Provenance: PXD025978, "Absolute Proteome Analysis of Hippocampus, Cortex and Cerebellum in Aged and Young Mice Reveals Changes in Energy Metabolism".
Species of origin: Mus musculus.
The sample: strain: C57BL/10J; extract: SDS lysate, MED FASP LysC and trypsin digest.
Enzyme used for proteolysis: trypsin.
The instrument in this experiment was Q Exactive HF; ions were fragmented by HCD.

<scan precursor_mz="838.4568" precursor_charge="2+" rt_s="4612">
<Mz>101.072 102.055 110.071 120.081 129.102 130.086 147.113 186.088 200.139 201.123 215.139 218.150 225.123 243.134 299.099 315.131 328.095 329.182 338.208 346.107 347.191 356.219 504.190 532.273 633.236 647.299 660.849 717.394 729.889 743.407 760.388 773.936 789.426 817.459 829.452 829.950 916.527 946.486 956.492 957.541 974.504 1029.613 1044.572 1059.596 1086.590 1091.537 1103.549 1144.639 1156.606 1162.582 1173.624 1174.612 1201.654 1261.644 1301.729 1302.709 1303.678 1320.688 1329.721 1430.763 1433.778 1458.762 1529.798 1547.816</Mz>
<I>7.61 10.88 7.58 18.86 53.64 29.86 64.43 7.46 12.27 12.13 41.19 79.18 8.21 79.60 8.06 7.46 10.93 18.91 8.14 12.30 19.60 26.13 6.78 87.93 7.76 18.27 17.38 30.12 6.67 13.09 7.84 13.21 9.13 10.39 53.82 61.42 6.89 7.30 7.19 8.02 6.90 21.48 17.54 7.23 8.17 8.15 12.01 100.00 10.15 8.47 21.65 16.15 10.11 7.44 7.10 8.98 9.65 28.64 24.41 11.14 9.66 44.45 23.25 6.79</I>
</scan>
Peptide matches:
1) ELIFSARVLDGQEAK - 0.99
Modified residues: none
Precursor error: +3.0 ppm
Matched intensity: 85%
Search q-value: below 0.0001
Protein match: Methylglutaconyl-CoA hydratase, mitochondrial (Auh, Q9JLZ3)
Location: 210-224
Protein's organism: Mus musculus
Observed mass: 1674.899 Da
Order taken from the database: A6-R7
Fragment annotation: 147.113 is y1 | 218.150 is y2 | 347.191 is y3 | 532.273 is y5 | 647.299 is y6 | 760.388 is y7 | 1086.590 is y10 | 1173.624 is y11 | 1320.688 is y12 | 660.849 is y12(2+) | 1433.778 is y13 | 717.394 is y13(2+) | 773.936 is y14(2+) | 243.134 is b2 | 356.219 is b3 | 817.459 is b7 | 916.527 is b8 | 1029.613 is b9 | 1144.639 is b10 | 1201.654 is b11 | 1329.721 is b12 | 1458.762 is b13 | 729.889 is b13(2+) | 1529.798 is b14 | 129.102 is y1-18 | 130.086 is y1-17 | 200.139 is y2-18 | 201.123 is y2-17 | 329.182 is y3-18 | 1156.606 is y11-17 | 1303.678 is y12-17 | 225.123 is b2-18 | 338.208 is b3-18 | 102.055 is a1 | 215.139 is a2 | 1301.729 is a12 | 1430.763 is a13 | 829.452 is precursor-18(2+) | 829.950 is precursor-17(2+) | 186.088 is internal-GQ | 315.131 is internal-GQE | 101.072 is imm Q | 120.081 is imm F